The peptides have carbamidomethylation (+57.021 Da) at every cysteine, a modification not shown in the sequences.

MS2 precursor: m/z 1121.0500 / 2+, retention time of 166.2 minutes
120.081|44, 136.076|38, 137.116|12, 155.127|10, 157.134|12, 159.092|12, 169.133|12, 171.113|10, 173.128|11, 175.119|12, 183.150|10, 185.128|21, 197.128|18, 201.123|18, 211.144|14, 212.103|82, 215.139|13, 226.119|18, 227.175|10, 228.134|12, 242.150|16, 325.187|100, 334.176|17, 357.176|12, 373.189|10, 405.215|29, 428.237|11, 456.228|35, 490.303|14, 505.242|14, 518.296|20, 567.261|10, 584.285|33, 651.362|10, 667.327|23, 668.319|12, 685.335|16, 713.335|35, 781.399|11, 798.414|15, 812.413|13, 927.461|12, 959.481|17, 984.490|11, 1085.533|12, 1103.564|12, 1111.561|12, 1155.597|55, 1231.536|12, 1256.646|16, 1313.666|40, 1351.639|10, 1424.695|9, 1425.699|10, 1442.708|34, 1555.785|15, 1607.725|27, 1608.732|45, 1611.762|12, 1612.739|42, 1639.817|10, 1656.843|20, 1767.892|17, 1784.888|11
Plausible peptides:
- PNLMQTLEGTPVFVHAGPFAN picked at isotope +1 0.90
Modified residues: none | Calculated monoisotopic mass: 2239.1096 Da | Intensity explained: 64% | Cleavages seen: 13 of 20 | Measured neutral mass: 2240.085 Da (M+1 peak) | Stretches of unproven order: P1-N2, P11-V12, H15-A16, G17-N21
Ions assigned:
ion	m/z
y5+	505.242
y7+ +HA	713.335
y8+ +V	812.413
y9+ +F	959.481
y11+ +PV	1155.597
y12+ +T	1256.646
y13+ +G	1313.666
y14+ +E	1442.708
y15+ +L	1555.785
y16+ +T	1656.843
y17+ +Q	1784.888
b2+ +PN	212.103
b3+ +L	325.187
b4+ +M	456.228
b5+ +Q	584.285
b6+ +T	685.335
b7+ +L	798.414
b8+ +E	927.461
b9+ +G	984.490
b10+ +T	1085.533
y14-H2O+	1424.695
y14-NH3+	1425.699
y16-NH3+	1639.817
y17-NH3+	1767.892
b5-NH3+	567.261
b6-H2O+	667.327
b6-NH3+	668.319
b7-NH3+	781.399
p-H2O++	1111.561
int(PV-CO)	169.133
int(PV)	197.128
int(TL)	215.139
int(AGP)	226.119
int(NL)	228.134
int(LMQ)	373.189
int(PVFVHA)	651.362
immonium F	120.081

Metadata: The sample comes from Homo sapiens. Peptide fragmentation: HCD.